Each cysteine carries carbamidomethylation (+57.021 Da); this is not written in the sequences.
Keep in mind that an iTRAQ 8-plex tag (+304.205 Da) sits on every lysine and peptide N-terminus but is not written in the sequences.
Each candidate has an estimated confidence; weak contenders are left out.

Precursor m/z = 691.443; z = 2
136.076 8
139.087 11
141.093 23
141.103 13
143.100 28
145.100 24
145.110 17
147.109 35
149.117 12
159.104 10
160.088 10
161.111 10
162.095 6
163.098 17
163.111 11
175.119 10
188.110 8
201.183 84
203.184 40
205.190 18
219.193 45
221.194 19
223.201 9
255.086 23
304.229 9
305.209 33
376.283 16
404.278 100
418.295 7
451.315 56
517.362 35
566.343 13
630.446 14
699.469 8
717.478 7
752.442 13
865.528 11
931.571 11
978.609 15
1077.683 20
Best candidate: VILSVDK
Confidence: 0.99
Mods: only the fixed ones
Elemental formula: C49[13C]14H112N14[15N]2O17
Calculated mass: 1380.8802 Da
Bond coverage: 6 of 6
Species: Microcystis aeruginosa
Stretches of unproven order: none
Matched peaks:
404.278	b1
451.315	y1
517.362	b2
305.209	intact tag
376.283	a1
978.609	y6
630.446	b3
752.442	y4
566.343	y2
865.528	y5
931.571	b6
699.469	b4-H2O
717.478	b4

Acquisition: Sample source (organism): Microcystis aeruginosa. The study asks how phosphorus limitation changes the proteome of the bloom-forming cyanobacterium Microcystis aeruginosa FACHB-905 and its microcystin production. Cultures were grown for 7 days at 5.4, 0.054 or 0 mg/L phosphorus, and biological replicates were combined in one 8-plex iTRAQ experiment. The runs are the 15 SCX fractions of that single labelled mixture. The sample: strain: FACHB-905; material: cells; medium: BG-11 with varied phosphorus; time: 7 days; mixed conditions: phosphorus 5.4 mg/L (2 replicates), 0.054 mg/L (3 replicates), 0 mg/L (3 replicates); fraction: SCX fraction 6. Peptides were produced with trypsin as the protease. These are HCD spectra acquired on Q Exactive HF.